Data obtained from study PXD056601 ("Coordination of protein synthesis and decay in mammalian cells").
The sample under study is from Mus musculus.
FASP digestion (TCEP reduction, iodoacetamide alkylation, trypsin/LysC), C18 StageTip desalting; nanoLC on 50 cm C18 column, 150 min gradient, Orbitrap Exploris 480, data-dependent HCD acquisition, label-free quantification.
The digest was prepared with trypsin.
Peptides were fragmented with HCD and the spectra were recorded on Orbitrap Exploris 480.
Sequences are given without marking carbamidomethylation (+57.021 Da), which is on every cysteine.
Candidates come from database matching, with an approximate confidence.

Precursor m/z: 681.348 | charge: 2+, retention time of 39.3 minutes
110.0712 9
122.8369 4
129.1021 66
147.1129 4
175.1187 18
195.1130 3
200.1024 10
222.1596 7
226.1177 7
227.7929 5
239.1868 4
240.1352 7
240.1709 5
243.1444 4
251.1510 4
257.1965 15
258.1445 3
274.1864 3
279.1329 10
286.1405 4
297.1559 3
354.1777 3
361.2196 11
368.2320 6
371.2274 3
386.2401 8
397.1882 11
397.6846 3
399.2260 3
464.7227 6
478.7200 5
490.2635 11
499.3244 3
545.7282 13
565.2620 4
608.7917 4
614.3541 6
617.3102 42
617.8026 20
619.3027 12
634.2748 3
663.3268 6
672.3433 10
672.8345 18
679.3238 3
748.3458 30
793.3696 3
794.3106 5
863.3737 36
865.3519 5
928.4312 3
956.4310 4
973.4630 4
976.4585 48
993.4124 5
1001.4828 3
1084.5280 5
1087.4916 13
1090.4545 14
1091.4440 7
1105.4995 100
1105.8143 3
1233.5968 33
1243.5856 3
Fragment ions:
y1+ +R 175.12
y2+ +V 274.19
y3+ +S 361.22
y4+ +E 490.26
y5+ +E 619.30
y6+ +E 748.35
y7+ +D 863.37
y8+ +L 976.46
y9+ +E 1105.50
y10+ +K 1233.60
y10++ 617.31
b2+ +KK 257.20
b3+ +E 386.24
b4+ +L 499.32
b5+ +D 614.35
b8+ +EEE 1001.48
y9-H2O+ 1087.49
y10-NH3++ 608.79
b2-H2O+ 239.19
b2-NH3+ 240.17
b3-H2O+ 368.23
precursor-H2O++ 672.34
precursor-NH3++ 672.83
internal-KE-H2O 240.14
internal-KE 258.14
internal-KEL 371.23
ID: KKELDEEESVR
Posterior probability: 99%
Could also be: -
Mods: none; Formula: C56H96N16O23; Theoretical neutral mass: 1360.6834 Da; Cleavages seen: 10 of 10; From protein: KIF-binding protein (Kifbp, Q6ZPU9); Species: Mus musculus; Order taken from the database: none